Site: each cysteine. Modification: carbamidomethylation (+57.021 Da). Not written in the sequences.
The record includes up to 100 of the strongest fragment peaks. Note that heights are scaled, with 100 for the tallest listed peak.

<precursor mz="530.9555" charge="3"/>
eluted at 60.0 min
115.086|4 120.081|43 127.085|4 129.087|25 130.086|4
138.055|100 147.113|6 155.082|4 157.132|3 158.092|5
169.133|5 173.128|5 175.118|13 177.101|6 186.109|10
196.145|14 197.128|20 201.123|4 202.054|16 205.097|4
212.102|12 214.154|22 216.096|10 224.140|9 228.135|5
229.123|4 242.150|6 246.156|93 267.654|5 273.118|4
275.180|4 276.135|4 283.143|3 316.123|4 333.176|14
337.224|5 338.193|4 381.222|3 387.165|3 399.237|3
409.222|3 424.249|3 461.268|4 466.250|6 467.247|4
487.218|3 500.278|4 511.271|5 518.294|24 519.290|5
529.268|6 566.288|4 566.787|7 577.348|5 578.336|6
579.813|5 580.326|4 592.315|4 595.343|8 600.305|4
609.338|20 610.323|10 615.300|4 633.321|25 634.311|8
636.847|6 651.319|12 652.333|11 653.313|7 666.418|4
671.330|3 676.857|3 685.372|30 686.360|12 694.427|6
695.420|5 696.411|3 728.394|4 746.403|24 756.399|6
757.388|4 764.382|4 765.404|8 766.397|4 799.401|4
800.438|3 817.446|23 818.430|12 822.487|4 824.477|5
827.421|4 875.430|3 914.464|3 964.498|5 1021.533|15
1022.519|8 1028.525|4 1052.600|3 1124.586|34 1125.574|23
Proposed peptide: QILSQGFALDGKGEK
Confidence in the match: almost certain
Molecular formula: C70H115N19O23; Theoretical neutral mass: 1589.8413 Da; Precursor error: +2.1 ppm; Share of listed intensity explained: 31%; Backbone bonds with an ion: 10 of 14; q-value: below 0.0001; Protein: Isoleucine--tRNA ligase (ileS, Q04JB0); Protein positions: 581-595; Protein's organism: Streptococcus pneumoniae; Precursor neutral mass: 1589.845 Da; Stretches of unproven order: Q1-I2, L3-Q5, G13-E14
Fragment matches:
120.081	immonium F
633.321	y6+
746.403	y7+
518.294	y5+
817.446	y8+
214.154	a2+
609.338	b6-H2O+
1021.533	y10+
333.176	y3+
610.323	b6-NH3+
224.140	b2-H2O+
566.787	y11-NH3++
756.399	b7-H2O+
242.150	b2+
147.113	y1+
337.224	b3-H2O+
964.498	y9+
511.271	y10++
757.388	b7-NH3+
276.135	int(GFA)
615.300	y6-H2O+
728.394	y7-H2O+
130.086	y1-NH3+
273.118	int(SQG)
461.268	y4+
500.278	y5-H2O+
566.288	y11-H2O++
424.249	b4-H2O+
409.222	y8++

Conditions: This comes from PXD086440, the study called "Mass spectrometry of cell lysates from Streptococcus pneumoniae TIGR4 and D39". Species in the dataset: Streptococcus pneumoniae TIGR4 and Streptococcus pneumoniae D39. Filtered lysates separated on Superdex 75 SEC; fractions 4-5 concentrated (10 kDa cutoff), run on 12% SDS-PAGE, Coomassie-stained bands excised and trypsin-digested; LC-MS/MS on Q Exactive HF. Sample conditions: strain: TIGR4; genotype: wild type; material: cell lysate; extract: size-exclusion fractions 4-5, >10 kDa, SDS-PAGE band. The digest was prepared with trypsin. Instrument used: Q Exactive HF.